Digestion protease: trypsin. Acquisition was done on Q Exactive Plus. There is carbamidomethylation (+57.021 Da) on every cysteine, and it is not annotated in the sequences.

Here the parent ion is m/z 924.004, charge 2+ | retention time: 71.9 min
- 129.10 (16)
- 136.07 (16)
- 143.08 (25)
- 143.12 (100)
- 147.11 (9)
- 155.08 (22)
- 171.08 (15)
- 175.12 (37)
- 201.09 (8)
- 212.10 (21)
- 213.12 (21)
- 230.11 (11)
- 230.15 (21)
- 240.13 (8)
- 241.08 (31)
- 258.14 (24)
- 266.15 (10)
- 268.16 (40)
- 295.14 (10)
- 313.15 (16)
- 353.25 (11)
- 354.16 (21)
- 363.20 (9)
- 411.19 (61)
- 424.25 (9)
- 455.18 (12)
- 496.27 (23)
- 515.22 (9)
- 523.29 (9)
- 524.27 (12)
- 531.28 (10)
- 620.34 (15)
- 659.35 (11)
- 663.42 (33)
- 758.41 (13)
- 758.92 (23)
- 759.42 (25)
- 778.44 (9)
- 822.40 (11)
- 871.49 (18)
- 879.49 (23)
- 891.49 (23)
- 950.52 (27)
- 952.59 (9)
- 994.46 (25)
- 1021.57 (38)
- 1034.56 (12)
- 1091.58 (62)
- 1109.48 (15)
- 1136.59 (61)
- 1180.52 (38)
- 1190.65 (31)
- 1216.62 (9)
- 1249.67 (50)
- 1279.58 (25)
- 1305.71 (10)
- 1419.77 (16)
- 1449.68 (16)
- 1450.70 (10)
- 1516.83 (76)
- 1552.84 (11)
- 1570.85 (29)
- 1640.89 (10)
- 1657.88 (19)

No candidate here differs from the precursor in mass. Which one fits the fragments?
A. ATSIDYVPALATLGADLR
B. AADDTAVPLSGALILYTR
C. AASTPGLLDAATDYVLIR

The peptide is AASTPGLLDAATDYVLIR (C). Totals of matched b and y ions: 2 for A, 2 for B and 13 for C.

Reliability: very high, 99%
What each peak is:
| m/z | ion |
|---|---|
| 175.12 | y1 |
| 663.42 | y5 |
| 778.44 | y6 |
| 879.49 | y7 |
| 950.52 | y8 |
| 1021.57 | y9 |
| 1136.59 | y10 |
| 1249.67 | y11 |
| 1419.77 | y13 |
| 1516.83 | y14 |
| 758.92 | y14²⁺ |
| 143.08 | b2 |
| 230.11 | b3 |
| 212.10 | b3-H2O |
| 313.15 | b4-H2O |
| 268.16 | internal-PGL |
| 496.27 | internal-PGLLD |
| 136.07 | immonium Y |
| 759.42 | y14²⁺ 13C |